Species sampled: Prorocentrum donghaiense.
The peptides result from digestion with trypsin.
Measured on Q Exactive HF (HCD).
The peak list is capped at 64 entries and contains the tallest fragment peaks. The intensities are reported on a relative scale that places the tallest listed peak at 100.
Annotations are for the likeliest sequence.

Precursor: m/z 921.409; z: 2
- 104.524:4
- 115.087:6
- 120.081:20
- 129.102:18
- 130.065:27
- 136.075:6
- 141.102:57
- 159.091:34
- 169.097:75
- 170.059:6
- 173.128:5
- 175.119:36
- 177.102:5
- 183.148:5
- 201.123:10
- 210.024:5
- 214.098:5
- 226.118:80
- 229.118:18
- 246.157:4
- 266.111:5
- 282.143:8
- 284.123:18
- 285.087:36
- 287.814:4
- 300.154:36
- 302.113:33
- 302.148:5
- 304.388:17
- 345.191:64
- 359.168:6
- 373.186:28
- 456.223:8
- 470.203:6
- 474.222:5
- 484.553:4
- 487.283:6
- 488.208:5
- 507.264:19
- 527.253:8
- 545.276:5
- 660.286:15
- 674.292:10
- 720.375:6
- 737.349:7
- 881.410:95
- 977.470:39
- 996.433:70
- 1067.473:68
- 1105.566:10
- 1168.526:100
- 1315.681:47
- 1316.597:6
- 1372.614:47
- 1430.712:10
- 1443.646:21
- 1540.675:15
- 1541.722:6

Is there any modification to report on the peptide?
Modifications to report: none.

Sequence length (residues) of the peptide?
Its length is 17 residues.

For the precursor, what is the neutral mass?
First m/z − 1.00728, then × 2: 1840.803 Da.

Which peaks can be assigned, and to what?
- imm. F, 120.081
- PA-CO internal, 141.102
- imm. W, 159.091
- PA internal, 169.097
- y1+, 175.119
- PAG internal, 226.118
- y2+, 246.157
- DPA internal, 284.123
- b2+, 302.113
- PAGF internal, 373.186
- b4+, 470.203
- y4+, 507.264
- b6+, 674.292
- y6+, 737.349
- y8+, 881.410
- y9+, 996.433
- y10+, 1067.473
- y11+, 1168.526
- y13+, 1372.614
- y14+, 1443.646

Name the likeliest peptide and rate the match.
WDPAGFTADGSTENFAR
Confidence: 0.99

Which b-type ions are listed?
b2, b4 and b6.

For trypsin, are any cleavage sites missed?
No missed cleavages.

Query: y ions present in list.
y1, y2, y4, y6, y8, y9, y10, y11, y13 and y14.